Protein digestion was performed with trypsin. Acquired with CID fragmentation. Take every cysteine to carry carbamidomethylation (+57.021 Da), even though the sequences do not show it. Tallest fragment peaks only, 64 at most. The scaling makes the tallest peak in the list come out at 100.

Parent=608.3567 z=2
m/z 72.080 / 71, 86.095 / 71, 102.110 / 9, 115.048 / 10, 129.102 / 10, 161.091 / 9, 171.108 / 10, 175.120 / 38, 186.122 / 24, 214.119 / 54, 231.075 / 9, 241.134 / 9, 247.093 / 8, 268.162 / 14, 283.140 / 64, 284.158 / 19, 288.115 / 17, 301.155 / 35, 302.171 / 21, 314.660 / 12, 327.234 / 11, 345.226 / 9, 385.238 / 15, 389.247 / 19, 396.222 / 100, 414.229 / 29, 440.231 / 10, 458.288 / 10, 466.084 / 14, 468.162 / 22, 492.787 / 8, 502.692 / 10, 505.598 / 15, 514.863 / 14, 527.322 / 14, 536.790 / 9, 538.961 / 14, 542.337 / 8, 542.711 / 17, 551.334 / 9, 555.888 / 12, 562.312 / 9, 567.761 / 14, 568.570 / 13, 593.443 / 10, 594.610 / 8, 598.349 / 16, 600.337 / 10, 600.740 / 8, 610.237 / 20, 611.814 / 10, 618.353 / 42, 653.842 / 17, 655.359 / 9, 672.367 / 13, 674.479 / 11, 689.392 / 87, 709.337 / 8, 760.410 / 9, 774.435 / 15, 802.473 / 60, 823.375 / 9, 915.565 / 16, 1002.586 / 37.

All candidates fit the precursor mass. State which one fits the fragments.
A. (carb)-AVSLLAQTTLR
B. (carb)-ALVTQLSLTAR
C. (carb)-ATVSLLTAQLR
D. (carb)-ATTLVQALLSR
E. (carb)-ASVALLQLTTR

A

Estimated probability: 90%
Peak annotations: 72.080 immonium V | 86.095 immonium L/I | 175.120 y1 | 186.122 a2 | 214.119 b2 | 283.140 b3-H2O | 301.155 b3 | 389.247 y3 | 396.222 b4-H2O | 414.229 b4 | 458.288 y8++ | 492.787 y9-H2O++ | 527.322 b5 | 542.337 y10-H2O++ | 551.334 y10++ | 598.349 b6 | 600.337 y5-H2O | 618.353 y5 | 672.367 y6-NH3 | 689.392 y6 | 802.473 y7 | 915.565 y8 | 1002.586 y9